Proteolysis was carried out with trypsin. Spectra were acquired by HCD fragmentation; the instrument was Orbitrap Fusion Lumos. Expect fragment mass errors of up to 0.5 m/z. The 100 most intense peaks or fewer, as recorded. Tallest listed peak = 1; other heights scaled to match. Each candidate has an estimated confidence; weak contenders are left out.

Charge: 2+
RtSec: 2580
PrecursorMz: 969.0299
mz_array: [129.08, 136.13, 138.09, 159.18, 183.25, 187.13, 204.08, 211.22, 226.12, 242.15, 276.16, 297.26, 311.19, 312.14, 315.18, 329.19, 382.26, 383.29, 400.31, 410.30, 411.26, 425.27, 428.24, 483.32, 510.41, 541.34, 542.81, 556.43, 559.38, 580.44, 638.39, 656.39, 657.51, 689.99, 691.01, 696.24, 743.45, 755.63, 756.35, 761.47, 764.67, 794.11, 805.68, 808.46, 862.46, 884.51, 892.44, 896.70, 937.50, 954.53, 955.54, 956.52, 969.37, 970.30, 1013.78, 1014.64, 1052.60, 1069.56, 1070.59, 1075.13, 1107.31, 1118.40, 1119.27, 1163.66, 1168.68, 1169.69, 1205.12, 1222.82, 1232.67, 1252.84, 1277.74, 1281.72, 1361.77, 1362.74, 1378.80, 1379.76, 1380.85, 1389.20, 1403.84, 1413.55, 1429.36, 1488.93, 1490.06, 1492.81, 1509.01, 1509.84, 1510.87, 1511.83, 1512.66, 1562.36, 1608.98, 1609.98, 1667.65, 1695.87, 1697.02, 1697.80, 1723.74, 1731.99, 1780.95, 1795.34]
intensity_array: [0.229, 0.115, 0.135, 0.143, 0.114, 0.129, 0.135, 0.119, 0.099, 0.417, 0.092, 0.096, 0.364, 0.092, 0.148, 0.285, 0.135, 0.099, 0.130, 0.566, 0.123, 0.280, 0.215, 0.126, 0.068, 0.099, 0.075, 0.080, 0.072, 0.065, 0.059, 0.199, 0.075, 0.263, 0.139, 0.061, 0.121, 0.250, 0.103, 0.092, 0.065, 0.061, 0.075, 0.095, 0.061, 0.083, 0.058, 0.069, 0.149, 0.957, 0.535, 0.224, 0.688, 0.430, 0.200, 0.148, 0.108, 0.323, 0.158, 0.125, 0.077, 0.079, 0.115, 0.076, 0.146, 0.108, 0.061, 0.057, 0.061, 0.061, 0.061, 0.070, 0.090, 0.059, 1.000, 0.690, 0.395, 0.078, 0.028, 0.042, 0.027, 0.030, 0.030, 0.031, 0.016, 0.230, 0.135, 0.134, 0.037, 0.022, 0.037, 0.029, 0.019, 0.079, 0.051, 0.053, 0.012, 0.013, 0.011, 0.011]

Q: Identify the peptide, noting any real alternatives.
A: {"LQSVMPLVDPNSPVNAKK": "99%"}

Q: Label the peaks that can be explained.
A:
- y7, 743.45
- y9, 954.53
- y10, 1069.56
- y11, 1168.68
- y13, 1378.80
- y13²⁺, 689.99
- y14, 1509.84
- y14²⁺, 755.63
- y15, 1608.98
- y16, 1695.87
- b2, 242.15
- b3, 329.19
- b4, 428.24
- y1-H2O, 129.08
- y9-NH3, 937.50
- y14-NH3, 1492.81
- b3-H2O, 311.19
- b4-H2O, 410.30
- a4, 400.31
- y5-H2O or b5-H2O, 541.34
- b6 or y6, 656.39
- a10 or y10-NH3, 1052.60
- y13-NH3 or b13-NH3, 1361.77
- y9 isotope, 955.54
- y10 isotope, 1070.59
- y11 isotope, 1169.69
- y13 isotope, 1379.76
- y14 isotope, 1510.87
- y15 isotope, 1609.98
- y16 isotope, 1697.02

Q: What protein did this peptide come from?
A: Protein furry homolog (Fry, E9Q8I9), residues 884 to 901.

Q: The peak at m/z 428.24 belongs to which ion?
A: m/z 428.24 represents b4, namely the first 4 residues (LQSV), charge 1+.